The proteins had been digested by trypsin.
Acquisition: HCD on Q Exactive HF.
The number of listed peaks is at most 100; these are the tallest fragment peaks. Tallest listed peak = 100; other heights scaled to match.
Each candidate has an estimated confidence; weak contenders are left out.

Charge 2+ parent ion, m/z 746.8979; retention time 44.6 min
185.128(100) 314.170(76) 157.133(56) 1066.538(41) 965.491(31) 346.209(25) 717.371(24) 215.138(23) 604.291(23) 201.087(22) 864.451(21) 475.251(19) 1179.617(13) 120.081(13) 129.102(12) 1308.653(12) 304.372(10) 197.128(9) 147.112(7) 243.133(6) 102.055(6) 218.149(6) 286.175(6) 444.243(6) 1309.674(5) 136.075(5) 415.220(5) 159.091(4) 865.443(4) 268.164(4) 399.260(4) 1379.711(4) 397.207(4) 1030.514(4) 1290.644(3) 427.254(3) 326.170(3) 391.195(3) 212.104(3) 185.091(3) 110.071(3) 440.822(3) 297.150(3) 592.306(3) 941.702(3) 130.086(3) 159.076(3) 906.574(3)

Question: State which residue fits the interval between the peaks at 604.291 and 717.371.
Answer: The spacing of 113.080 matches leucine or isoleucine (L/I), whose residue mass is 113.084.

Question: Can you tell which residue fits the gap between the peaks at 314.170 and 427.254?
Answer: Gap 113.084: leucine or isoleucine (L/I), residue mass 113.084.

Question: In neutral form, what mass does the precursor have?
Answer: It comes to 1491.781 Da, via (m/z − 1.00728) × 2.

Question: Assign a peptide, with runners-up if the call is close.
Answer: IAELTTFLEEGAAK
Reliability: 99%
Alternative assignments: -

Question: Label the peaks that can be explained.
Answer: [(147.112, "y1"), (218.149, "y2"), (346.209, "y4"), (475.251, "y5"), (604.291, "y6"), (717.371, "y7"), (864.451, "y8"), (965.491, "y9"), (1066.538, "y10"), (1179.617, "y11"), (1308.653, "y12"), (1379.711, "y13"), (185.128, "b2"), (314.170, "b3"), (427.254, "b4"), (129.102, "y1-H2O"), (130.086, "y1-NH3"), (1290.644, "y12-H2O"), (157.133, "a2"), (286.175, "a3"), (399.260, "a4"), (197.128, "internal LT-H2O"), (201.087, "internal AE"), (215.138, "internal LT"), (243.133, "internal EL"), (415.220, "internal AELT"), (102.055, "immonium E"), (120.081, "immonium F")]

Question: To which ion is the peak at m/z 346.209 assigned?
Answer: The ion observed at m/z 346.209 is y4. It represents the last 4 residues (GAAK), charge 1+.

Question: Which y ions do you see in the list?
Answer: y1, y2, y4, y5, y6, y7, y8, y9, y10, y11, y12 and y13.

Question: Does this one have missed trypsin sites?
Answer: No missed sites.